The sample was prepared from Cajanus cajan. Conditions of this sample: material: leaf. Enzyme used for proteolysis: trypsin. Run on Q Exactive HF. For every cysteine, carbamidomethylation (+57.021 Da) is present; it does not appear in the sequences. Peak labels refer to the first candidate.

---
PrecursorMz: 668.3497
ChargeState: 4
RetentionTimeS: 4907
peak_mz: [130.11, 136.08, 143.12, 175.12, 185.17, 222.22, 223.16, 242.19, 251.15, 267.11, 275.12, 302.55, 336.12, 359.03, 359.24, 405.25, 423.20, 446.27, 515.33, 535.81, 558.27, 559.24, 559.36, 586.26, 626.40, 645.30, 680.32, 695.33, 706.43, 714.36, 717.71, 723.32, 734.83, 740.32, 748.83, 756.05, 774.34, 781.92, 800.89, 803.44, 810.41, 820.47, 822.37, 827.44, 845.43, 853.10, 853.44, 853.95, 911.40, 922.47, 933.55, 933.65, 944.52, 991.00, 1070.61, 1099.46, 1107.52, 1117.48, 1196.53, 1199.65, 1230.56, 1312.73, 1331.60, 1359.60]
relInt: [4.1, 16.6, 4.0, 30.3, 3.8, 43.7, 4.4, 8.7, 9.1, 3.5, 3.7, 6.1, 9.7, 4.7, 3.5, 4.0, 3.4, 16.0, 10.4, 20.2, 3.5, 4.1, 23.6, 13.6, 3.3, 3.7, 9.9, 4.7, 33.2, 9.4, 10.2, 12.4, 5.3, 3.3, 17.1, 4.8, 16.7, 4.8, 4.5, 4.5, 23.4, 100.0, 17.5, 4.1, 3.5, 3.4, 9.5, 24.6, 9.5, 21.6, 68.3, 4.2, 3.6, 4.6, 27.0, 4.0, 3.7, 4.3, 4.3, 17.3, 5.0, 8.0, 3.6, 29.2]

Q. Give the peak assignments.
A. 175.12 [y1], 359.24 [y3], 446.27 [y4], 559.36 [y5], 706.43 [y6], 820.47 [y7], 933.55 [y8], 1070.61 [y9], 535.81 [y9++], 1199.65 [y10], 1312.73 [y11], 781.92 [y13++], 853.95 [y15++], 922.47 [y16++], 991.00 [y17++], 717.71 [y19+++], 756.05 [y20+++], 810.41 [y21+++], 853.10 [y22+++], 242.19 [b2], 405.25 [b3], 827.44 [b7], 800.89 [b14++], 803.44 [y7-NH3], 845.43 [y15-NH3++], 223.16 [internal LH-CO], 251.15 [internal LH], 267.11 [internal EH], 275.12 [internal HH], 336.12 [internal YDG], 423.20 [internal DGLH], 136.08 [immonium Y], 853.44 [y22+++ isotope]

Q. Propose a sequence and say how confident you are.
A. IKYDGLHHGSSYLEHLNFLSAIR
Posterior probability: 0.99